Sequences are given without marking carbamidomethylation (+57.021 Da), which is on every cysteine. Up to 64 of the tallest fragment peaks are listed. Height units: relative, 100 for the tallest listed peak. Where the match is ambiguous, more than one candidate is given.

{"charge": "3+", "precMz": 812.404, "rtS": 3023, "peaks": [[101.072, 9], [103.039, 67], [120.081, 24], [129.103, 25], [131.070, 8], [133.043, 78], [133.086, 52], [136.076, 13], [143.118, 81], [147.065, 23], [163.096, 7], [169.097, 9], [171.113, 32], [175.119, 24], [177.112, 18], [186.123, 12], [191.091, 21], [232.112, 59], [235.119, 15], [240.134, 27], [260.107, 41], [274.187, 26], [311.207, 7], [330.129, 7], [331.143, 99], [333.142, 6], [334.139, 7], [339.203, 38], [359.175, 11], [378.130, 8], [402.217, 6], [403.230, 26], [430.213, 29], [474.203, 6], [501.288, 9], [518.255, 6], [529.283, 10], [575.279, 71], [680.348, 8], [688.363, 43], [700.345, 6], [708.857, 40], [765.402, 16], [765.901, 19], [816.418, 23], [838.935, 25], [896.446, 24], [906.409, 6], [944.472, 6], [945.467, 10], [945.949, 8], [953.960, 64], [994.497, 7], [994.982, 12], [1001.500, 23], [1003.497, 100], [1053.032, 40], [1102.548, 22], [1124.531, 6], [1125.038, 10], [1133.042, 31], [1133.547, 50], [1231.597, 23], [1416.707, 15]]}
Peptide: GICVVDDFLGKETGQQIGDEVR
Conf.: confident, 99%
Not ruled out: -
Modifications: only the fixed ones | Calculated monoisotopic mass: 2434.1798 Da | Matched intensity: 78% | Taxon: Homo sapiens | Precursor neutral mass: 2434.190 Da
Fragment assignments: 101.072 (Imm-Q) | 120.081 (Imm-F) | 133.043 (Imm-C(cam)) | 143.118 (a2) | 171.113 (b2) | 175.119 (y1) | 186.123 (int. GK) | 232.112 (int. CV-28) | 260.107 (int. CV) | 274.187 (y2) | 330.129 (int. VDD) | 331.143 (b3) | 359.175 (int. CVV) | 378.130 (int. DDF) | 402.217 (a4) | 403.230 (y3) | 430.213 (b4) | 474.203 (int. CVVD) | 501.288 (a5) | 518.255 (y4) | 529.283 (b5) | 575.279 (y5) | 680.348 (y12^2) | 688.363 (y6) | 700.345 (y13-17^2) | 708.857 (y13^2) | 765.402 (y14^2) | 765.901 (y14^2 isotope) | 816.418 (y7) | 838.935 (y15^2) | 896.446 (y16^2) | 906.409 (b8) | 944.472 (y8) | 953.960 (y17^2) | 994.497 (y18-18^2) | 994.982 (y18-17^2) | 1001.500 (y9) | 1003.497 (y18^2) | 1053.032 (y19^2) | 1102.548 (y10) | 1124.531 (y20-17^2) | 1125.038 (y20-17^2 isotope) | 1133.042 (y20^2) | 1133.547 (y20^2 isotope) | 1231.597 (y11) | 1416.707 (y13)

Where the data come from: The sample was prepared from Homo sapiens. Experimental condition: strain: HEK293T; medium: DMEM with 10% fetal calf serum and 2 mM glutamine; method: Q Exactive, HCD, label-free. The fragmentation method was HCD.